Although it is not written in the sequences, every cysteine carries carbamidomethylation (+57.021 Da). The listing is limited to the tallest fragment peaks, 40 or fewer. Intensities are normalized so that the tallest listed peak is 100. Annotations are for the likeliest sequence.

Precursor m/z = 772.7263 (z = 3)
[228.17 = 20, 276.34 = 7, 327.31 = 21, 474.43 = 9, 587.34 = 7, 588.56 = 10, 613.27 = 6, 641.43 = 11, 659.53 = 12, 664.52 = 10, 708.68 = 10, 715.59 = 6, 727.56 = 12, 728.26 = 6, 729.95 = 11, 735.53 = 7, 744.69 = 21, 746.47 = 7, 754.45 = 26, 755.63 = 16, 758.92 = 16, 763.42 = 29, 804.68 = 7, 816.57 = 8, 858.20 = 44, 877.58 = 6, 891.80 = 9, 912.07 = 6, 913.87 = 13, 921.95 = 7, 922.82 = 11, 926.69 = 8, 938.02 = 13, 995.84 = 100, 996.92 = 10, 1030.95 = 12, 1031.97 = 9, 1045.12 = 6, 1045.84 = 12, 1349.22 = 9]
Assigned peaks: 228.17 -> b(2), 327.31 -> b(3), 474.43 -> b(4), 588.56 -> y(9)^2+ or y(4), 804.68 -> y(6), 858.20 -> y(14)^2+, 921.95 -> y(15)^2+, 995.84 -> y(16)^2+, 1045.12 -> y(17)^2+
Peptide: (+43.01)-ALVFQPVTELKDQTDFEHR
Conf.: 0.35
Measured neutral mass: 2315.157 Da

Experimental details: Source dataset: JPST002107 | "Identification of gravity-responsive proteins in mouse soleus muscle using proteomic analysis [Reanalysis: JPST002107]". Sample source (organism): Mus musculus. Recorded for this sample: strain: C57BL/6J; material: soleus muscle; treatment: spaceflight. Digestion: trypsin. Acquired on LTQ Orbitrap Elite. Low-resolution MS/MS; allow 0.5 m/z on fragment masses.